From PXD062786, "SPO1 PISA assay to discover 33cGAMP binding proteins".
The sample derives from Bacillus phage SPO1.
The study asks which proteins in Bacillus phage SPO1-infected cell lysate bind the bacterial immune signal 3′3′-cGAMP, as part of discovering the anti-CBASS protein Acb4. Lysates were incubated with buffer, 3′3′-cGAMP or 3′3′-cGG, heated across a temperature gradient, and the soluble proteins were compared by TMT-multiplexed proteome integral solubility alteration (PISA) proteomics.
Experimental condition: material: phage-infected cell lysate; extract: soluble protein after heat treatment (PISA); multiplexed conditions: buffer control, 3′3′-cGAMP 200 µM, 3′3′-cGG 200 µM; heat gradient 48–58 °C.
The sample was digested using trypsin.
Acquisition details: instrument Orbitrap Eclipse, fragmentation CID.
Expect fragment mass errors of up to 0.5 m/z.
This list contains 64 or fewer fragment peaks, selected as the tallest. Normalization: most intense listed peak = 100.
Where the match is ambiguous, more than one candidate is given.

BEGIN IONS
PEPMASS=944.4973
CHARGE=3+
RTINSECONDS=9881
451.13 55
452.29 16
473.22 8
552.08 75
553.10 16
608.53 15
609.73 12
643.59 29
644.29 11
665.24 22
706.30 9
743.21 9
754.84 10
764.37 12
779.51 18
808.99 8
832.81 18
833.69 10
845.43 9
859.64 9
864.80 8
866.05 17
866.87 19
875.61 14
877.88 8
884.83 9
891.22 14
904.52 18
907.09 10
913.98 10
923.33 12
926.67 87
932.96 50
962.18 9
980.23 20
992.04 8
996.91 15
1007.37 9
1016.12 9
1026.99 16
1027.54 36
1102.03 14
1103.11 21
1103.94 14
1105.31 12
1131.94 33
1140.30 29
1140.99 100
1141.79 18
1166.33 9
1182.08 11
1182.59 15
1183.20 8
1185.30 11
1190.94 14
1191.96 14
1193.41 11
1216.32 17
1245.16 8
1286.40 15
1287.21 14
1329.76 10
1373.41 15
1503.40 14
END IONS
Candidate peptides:
* (tmtpro)-TTDPLGNVLASEYDANSNLTK(tmtpro) 99%
Molecular formula: C110[13C]14H201N27[15N]4O43
Precursor error: -5.1 ppm
Cleavages seen: 11 of 20
Assigned peaks:
y1: 451.13
y1 isotope: 452.29
y2: 552.08
y2 isotope: 553.10
b10++: 643.59
y3: 665.24
y12++: 808.99
b14++: 891.22
b15++: 926.67
y6: 980.23
b17++: 1026.99
y18++: 1105.31
b19++: 1140.99
y8: 1166.33
b20-H2O++: 1182.08
b20++: 1190.94
b10: 1286.40
b10 isotope: 1287.21
b11: 1373.41